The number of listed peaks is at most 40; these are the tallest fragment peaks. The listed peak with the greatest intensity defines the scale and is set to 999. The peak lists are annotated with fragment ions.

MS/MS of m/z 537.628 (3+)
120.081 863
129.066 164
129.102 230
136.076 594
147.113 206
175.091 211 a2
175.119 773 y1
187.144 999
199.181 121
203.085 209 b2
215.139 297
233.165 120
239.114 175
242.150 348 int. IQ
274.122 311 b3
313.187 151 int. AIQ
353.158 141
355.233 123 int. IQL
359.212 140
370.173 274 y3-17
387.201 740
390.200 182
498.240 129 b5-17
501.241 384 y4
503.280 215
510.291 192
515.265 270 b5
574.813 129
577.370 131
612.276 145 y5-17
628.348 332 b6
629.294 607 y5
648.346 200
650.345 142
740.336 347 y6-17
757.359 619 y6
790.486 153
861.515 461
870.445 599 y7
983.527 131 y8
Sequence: MAAIQLLLQQNPDR [99%]
Molecular formula: C69H119N21O21S; Theoretical neutral mass: 1609.8610 Da; Matched intensity: 47%; Measured neutral mass: 1609.862 Da

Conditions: Derived from Trichuris suis. The digesting enzyme was trypsin. Data were collected on Q Exactive.